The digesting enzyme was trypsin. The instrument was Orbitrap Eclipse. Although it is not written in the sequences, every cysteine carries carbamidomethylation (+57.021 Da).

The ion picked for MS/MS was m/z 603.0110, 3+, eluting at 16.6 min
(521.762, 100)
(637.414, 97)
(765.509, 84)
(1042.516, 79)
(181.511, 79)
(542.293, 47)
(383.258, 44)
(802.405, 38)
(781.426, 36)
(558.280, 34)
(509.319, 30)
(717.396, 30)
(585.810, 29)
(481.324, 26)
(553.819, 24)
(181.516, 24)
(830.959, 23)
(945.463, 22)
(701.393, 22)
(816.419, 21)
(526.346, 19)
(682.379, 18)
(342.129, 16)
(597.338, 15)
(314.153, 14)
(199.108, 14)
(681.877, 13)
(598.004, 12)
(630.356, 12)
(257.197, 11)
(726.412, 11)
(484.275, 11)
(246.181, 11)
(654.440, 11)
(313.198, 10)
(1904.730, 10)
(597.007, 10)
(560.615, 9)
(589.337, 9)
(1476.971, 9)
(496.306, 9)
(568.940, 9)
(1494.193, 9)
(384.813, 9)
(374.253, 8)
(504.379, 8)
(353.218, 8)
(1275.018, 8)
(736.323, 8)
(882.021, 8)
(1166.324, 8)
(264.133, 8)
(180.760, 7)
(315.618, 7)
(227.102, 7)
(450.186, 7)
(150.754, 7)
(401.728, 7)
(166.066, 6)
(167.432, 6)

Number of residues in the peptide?
The peptide is 17 residues long.

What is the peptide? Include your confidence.
1. RGVPVKKPEDAGQAQVK - 0.99

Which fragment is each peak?
199.108	internal-PE-CO
227.102	internal-PE
246.181	y2
257.197	internal-KK
313.198	b3
342.129	internal-PED
353.218	internal-GVPV
374.253	b7-H2O^2
383.258	b7^2
481.324	a5
496.306	b9^2
509.319	b5
521.762	y10^2
553.819	b10^2
585.810	y11^2
589.337	b11^2
597.007	precursor-H2O^3
597.338	precursor-NH3^3
630.356	y6
637.414	b6
681.877	b13^2
682.379	b13^2 isotope
701.393	y7
717.396	b14^2
765.509	b7
781.426	b15^2
816.419	y8
830.959	b16^2
945.463	y9
1042.516	y10

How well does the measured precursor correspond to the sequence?
theoretical_mz=603.0110; error=0.0 ppm.

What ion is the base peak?
What appears at m/z 521.762 is y10^2, namely the last 10 residues (PEDAGQAQVK), charge 2+.

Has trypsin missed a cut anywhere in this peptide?
2 in total, after R1 and K6.

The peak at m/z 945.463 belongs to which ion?
The identity of the m/z 945.463 peak is y9: the last 9 residues (EDAGQAQVK), charge 1+.